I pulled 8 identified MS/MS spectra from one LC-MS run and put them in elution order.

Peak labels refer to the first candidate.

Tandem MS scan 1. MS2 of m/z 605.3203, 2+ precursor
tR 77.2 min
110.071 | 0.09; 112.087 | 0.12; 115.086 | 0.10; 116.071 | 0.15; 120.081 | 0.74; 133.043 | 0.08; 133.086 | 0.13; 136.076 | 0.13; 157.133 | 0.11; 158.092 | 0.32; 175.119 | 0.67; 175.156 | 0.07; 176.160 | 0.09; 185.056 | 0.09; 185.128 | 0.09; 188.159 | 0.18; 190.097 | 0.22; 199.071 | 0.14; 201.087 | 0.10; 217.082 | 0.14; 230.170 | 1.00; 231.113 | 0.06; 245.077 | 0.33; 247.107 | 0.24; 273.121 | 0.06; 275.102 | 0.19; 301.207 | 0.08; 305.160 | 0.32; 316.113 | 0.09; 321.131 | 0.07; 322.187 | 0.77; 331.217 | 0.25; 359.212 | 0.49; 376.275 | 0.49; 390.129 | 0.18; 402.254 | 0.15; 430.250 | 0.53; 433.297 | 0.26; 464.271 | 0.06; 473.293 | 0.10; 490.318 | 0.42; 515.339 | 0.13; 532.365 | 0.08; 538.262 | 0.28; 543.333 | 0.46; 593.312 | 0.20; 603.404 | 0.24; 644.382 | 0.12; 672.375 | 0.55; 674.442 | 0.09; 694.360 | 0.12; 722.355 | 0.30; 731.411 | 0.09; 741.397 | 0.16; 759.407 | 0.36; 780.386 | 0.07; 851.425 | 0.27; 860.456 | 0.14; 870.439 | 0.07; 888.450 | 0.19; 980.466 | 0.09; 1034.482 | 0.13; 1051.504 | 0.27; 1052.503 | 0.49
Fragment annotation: 112.09 imm(R-NH3); 120.08 imm(F); 157.13 internal AL-CO; 158.09 y1-NH3; 175.12 y1; 185.13 internal AL; 199.07 internal ES-H2O; 217.08 internal ES; 230.17 whole tag; 305.16 y2-NH3; 322.19 y2; 331.22 a1; 359.21 b1; 402.25 a2; 430.25 b2; 515.34 a3; 538.26 y4; 543.33 b3; 644.38 a4; 672.38 b4; 731.41 a5; 741.40 b5-H2O; 759.41 b5; 780.39 y6; 851.43 y7; 860.46 a6; 870.44 b6-H2O; 888.45 b6
Possible identities:
- (+229.16)-EALESEFR (0.99)
Chemical formula: C50[13C]4H85N12[15N]O18
Explained intensity: 59%
Cleavages seen: 7 of 7
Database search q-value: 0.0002
Protein's organism: Homo sapiens
Order taken from the database: none

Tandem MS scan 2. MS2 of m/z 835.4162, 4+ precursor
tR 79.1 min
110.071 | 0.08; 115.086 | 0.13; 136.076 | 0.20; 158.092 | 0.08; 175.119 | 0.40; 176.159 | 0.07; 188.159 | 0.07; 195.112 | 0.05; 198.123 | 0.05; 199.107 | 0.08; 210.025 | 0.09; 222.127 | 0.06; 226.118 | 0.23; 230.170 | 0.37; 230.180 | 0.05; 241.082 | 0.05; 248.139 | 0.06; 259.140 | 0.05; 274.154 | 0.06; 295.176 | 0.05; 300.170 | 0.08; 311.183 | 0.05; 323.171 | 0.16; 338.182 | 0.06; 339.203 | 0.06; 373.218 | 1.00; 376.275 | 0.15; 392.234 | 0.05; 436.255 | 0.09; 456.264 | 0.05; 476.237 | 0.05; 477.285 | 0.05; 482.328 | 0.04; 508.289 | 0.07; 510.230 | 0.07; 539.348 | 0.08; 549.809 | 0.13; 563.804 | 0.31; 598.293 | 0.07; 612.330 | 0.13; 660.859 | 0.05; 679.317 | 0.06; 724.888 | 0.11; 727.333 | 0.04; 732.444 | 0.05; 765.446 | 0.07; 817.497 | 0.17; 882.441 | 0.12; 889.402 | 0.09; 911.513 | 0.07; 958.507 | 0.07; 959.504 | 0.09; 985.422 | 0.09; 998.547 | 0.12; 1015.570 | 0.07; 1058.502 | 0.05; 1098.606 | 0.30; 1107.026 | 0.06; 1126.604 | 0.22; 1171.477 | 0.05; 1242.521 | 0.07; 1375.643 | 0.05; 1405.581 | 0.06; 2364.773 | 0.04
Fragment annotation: 136.08 imm(Y); 158.09 y1-NH3; 175.12 y1; 195.11 internal PP; 198.12 internal QP-CO; 199.11 internal PT; 226.12 internal QP; 230.17 whole tag; 259.14 y2-NH3; 311.18 internal RGP; 323.17 internal QPP; 339.20 internal PQL; 373.22 y3; 436.26 internal PPQL; 456.26 b6^2; 482.33 b2-NH3; 539.35 b3-NH3; 563.80 b8^2; 612.33 b9^2; 660.86 b10^2; 679.32 y12^2; 724.89 b11^2; 765.45 b5-NH3; 882.44 y8-NH3; 889.40 y16^2; 911.51 b6; 998.55 b7; 1058.50 y19^2; 1098.61 a8; 1107.03 y20^2; 1126.60 b8
Possible identities:
- (+229.16)-IRGPEESQPPQLYAADEEEAPGTRDPTR (0.90)
Chemical formula: C139[13C]4H225N40[15N]O51
Explained intensity: 67%
Cleavages seen: 10 of 27
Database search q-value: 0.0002
Protein's organism: Homo sapiens
Order taken from the database: I1-E6, Y13-D16, E17-D25, P26-T27

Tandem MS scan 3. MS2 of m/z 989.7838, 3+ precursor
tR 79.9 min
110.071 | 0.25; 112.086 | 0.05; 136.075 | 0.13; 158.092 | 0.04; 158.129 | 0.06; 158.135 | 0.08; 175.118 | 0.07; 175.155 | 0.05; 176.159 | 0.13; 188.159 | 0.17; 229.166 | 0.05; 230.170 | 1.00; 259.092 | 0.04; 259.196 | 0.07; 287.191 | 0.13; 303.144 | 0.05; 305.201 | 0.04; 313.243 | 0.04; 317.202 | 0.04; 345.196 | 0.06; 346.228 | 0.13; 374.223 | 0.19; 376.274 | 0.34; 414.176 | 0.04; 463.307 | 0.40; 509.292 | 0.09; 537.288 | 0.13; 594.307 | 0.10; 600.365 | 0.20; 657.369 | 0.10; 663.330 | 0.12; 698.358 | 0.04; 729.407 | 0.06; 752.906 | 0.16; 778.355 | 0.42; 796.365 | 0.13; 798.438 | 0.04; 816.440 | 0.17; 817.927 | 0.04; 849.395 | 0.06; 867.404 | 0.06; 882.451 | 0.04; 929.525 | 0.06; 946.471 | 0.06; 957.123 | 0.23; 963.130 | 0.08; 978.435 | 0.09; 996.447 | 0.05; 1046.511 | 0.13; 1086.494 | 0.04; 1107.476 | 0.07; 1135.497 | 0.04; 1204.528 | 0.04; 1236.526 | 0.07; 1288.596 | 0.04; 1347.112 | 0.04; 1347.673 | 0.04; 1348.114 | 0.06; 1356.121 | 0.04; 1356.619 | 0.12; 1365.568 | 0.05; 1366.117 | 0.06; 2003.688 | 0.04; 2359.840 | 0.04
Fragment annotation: 110.07 imm(H); 112.09 imm(R-NH3); 136.08 imm(Y); 230.17 whole tag; 259.09 internal EE; 259.20 a1; 287.19 b1; 346.23 a2; 374.22 b2; 376.27 y1; 463.31 y2; 509.29 a3; 537.29 b3; 594.31 b4; 600.37 y3; 663.33 b5-H3PO4; 729.41 y4; 752.91 y10^2; 778.36 b6-H3PO4; 816.44 y5; 849.40 b7-H3PO4; 929.53 y6; 946.47 y13^2; 957.12 prec-H3PO4^3; 978.44 b8-H3PO4; 1046.51 y15^2; 1107.48 b9-H3PO4; 1135.50 b18-H3PO4^2; 1236.53 b10-H3PO4; 1365.57 b11-H3PO4
Possible identities:
- (+229.16)-GSYGS(+79.97)DAEEEEYRQQLSEHSK(+229.16) (0.99)
Chemical formula: C116[13C]8H190N31[15N]2O49P
Explained intensity: 71%
Cleavages seen: 13 of 20
Protein's organism: Homo sapiens
Order taken from the database: S5-D6, A7-E8, Y12-Q15

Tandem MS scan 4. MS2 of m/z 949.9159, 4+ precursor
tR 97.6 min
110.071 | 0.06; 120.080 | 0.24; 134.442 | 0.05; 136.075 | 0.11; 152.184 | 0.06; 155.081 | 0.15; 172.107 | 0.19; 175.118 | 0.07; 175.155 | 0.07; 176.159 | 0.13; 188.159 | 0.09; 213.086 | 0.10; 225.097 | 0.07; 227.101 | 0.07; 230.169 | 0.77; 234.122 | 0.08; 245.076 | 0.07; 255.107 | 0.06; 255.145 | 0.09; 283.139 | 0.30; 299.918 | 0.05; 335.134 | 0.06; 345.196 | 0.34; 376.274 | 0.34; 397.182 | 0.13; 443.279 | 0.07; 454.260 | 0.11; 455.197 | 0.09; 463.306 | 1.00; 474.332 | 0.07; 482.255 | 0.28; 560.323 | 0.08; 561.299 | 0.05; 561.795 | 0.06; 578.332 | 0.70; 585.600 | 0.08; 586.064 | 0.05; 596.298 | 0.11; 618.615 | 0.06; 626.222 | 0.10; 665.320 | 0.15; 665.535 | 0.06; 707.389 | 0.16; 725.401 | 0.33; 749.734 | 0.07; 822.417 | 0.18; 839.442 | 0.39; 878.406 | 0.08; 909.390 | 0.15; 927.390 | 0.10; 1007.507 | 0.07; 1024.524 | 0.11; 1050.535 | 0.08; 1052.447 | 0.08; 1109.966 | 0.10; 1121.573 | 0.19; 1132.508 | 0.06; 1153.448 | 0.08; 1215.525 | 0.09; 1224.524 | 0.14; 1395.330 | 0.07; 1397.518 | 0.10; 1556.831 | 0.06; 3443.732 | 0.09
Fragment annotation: 110.07 imm(H); 120.08 imm(F); 136.08 imm(Y); 155.08 internal PG; 230.17 whole tag; 245.08 internal ED; 283.14 internal PGQ; 345.20 b1; 376.27 y1; 397.18 internal PGQN; 454.26 a2; 455.20 b6-H3PO4^2; 463.31 y2; 482.26 b2; 560.32 y3-H2O; 578.33 y3; 596.30 b3; 626.22 b8^2; 665.32 b4-H3PO4; 707.39 y4-H2O; 725.40 y4; 822.42 y5-NH3; 839.44 y5; 909.39 b6-H3PO4; 1024.52 y7; 1052.45 b14-H3PO4^2; 1109.97 b15-H3PO4^2; 1121.57 y8; 1153.45 b8-H3PO4; 1397.52 b10-H3PO4
Possible identities:
- (+229.16)-DHNS(+79.97)EDEDEDK(+229.16)YADDIDMPGQNFDSK(+229.16) (0.99)
Chemical formula: C147[13C]12H238N36[15N]3O64PS
Explained intensity: 73%
Cleavages seen: 11 of 25
Protein's organism: Homo sapiens
Order taken from the database: S4-D8, E9-M18, G20-Q21

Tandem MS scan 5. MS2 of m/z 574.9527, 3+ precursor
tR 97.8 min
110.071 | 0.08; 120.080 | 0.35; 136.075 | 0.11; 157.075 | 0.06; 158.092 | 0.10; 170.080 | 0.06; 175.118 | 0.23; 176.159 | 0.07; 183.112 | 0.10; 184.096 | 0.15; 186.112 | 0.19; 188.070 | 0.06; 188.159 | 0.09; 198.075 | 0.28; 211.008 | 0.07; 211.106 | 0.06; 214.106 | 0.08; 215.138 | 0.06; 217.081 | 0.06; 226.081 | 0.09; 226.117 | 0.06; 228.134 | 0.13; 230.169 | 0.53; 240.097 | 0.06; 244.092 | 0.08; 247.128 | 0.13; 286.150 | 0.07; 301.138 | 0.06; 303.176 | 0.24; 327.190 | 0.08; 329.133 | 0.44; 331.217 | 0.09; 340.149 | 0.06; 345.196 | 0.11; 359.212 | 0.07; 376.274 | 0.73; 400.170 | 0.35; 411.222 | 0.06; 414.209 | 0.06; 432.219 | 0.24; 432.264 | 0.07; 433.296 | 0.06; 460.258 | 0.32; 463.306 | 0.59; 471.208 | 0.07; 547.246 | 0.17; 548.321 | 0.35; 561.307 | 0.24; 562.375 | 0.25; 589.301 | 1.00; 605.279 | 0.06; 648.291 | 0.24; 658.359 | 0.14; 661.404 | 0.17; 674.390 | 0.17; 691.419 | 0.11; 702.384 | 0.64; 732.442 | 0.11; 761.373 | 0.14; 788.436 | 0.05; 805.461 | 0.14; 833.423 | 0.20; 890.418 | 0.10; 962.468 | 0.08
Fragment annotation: 158.09 y1-NH3; 175.12 y1; 230.17 whole tag; 286.15 y2-NH3; 303.18 y2; 331.22 b1; 414.21 y3-H2O; 432.22 y3; 432.26 a2; 460.26 b2; 547.25 y4; 561.31 a3; 589.30 b3; 648.29 y5; 674.39 a4; 702.38 b4; 761.37 y6; 833.42 b5; 890.42 y7; 962.47 b6
Possible identities:
- (+229.16)-TEELMELTDEQR (0.99)
Chemical formula: C68[13C]4H120N17[15N]O28S
Explained intensity: 43%
Cleavages seen: 11 of 11
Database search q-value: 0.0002
Protein's organism: Homo sapiens
Order taken from the database: none

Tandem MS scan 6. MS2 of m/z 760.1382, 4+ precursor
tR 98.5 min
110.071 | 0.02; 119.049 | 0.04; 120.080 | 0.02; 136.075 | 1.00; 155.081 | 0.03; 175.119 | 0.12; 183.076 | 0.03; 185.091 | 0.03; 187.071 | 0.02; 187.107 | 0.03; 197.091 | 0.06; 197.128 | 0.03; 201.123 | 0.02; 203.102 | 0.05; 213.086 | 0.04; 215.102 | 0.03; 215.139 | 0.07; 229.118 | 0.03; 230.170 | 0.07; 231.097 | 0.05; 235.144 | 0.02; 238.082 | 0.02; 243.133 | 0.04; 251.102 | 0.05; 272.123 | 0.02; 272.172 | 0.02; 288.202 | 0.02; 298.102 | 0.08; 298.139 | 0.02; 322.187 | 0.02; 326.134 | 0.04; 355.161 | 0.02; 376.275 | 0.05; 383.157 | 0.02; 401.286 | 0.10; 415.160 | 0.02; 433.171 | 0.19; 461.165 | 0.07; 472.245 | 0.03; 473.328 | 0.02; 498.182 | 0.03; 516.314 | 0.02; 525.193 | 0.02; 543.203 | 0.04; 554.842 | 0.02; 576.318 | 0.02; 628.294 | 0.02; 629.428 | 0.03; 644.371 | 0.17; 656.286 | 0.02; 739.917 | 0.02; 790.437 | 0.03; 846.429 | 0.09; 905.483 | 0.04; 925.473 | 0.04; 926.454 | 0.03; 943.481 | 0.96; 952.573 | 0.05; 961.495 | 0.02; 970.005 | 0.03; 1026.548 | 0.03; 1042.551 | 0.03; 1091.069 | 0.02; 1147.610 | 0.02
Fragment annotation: 175.12 y1; 187.11 a2; 197.09 b2-H2O; 215.10 b2; 230.17 whole tag; 272.17 y2; 326.13 b3-H2O; 383.16 b4-H2O; 498.18 b5-H2O; 554.84 y7^2; 629.43 y3; 739.92 y11^2; 790.44 y12^2; 905.48 y14^2; 952.57 y6; 961.50 y15-NH3^2; 970.01 y15^2; 1026.55 y16^2; 1091.07 y17^2; 1147.61 y18^2
Possible identities:
- (+42.01)-ATEGDVELELETETSGPERPPEK(+229.16)PR (0.90)
Chemical formula: C126[13C]4H210N33[15N]O49
Explained intensity: 16%
Cleavages seen: 13 of 24
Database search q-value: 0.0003
Protein's organism: Homo sapiens
Order taken from the database: A1-T2, E3-E7, T12-E13, S15-E18, P20-E22

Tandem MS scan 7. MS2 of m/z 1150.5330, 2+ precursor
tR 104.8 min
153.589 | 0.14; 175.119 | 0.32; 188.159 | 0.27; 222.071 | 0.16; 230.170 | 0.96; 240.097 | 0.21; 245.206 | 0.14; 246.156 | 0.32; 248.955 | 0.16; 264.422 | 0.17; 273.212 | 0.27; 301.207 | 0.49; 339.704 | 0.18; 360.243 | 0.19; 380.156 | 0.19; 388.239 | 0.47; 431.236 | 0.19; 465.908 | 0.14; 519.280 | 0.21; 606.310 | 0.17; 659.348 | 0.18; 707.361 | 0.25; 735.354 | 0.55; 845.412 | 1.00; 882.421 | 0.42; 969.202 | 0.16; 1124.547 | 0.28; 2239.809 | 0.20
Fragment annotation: 175.12 y1; 230.17 whole tag; 273.21 a1; 301.21 b1; 360.24 a2; 388.24 b2; 431.24 y3; 519.28 b3; 606.31 b4; 659.35 y5; 707.36 a5; 735.35 b5; 845.41 y7; 882.42 b6; 1124.55 b8
Possible identities:
- (+229.16)-ASMSEFLESEDGEVEQQR (0.99)
Chemical formula: C92[13C]4H151N24[15N]O38S
Explained intensity: 71%
Cleavages seen: 11 of 17
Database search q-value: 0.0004
Protein's organism: Homo sapiens
Order taken from the database: L7-E8, S9-D11, G12-E13, V14-E15

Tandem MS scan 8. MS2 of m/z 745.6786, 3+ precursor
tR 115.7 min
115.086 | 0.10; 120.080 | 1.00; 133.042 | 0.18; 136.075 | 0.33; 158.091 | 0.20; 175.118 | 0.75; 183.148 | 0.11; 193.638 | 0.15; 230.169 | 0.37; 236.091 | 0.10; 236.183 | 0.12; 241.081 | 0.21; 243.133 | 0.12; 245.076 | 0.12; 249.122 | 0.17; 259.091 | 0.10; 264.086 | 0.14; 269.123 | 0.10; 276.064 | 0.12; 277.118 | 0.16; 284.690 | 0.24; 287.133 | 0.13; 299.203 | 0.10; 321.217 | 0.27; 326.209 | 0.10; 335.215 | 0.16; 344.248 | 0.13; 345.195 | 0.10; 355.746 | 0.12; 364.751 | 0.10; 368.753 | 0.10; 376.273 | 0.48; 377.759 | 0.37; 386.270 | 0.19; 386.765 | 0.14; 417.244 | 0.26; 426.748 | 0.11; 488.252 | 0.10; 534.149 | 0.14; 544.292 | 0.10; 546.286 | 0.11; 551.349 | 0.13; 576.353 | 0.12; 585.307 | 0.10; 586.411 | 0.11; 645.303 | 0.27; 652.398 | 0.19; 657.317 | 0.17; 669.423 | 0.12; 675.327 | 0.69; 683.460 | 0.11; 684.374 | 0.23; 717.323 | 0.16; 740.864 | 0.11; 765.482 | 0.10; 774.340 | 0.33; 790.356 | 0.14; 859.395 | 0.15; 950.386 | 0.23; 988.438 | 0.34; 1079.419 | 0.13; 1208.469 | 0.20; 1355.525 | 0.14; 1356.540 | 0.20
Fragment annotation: 120.08 imm(F); 133.04 imm(C(cam)); 158.09 y1-NH3; 175.12 y1; 193.64 b1^2; 230.17 whole tag; 284.69 b3-H3PO4^2; 287.13 y2-NH3; 335.22 b4-H3PO4^2; 386.27 b1; 417.24 y3; 534.15 internal EEC(+57.02)D; 546.29 y4; 657.32 y5-H2O; 669.42 b4-H3PO4; 675.33 y5; 790.36 y6; 950.39 y7; 1079.42 y8; 1208.47 y9; 1355.53 y10
Possible identities:
- (+229.16)-RLS(+79.97)TIFEEC(+57.02)DEELER (0.90)
- (+229.16)-RLST(+79.97)IFEEC(+57.02)DEELER (0.10)
Chemical formula: C88[13C]4H149N23[15N]O36PS
Explained intensity: 45%
Cleavages seen: 10 of 14
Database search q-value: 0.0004
Protein's organism: Homo sapiens
Order taken from the database: L2-I5, L13-E14

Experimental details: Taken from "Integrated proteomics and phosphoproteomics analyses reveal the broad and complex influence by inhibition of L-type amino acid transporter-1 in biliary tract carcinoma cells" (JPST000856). Organism of origin: Homo sapiens. Conditions of this sample: strain: KKU-213; material: biliary tract cancer cells; extract: whole proteome. The protease here was trypsin. Run on Q Exactive.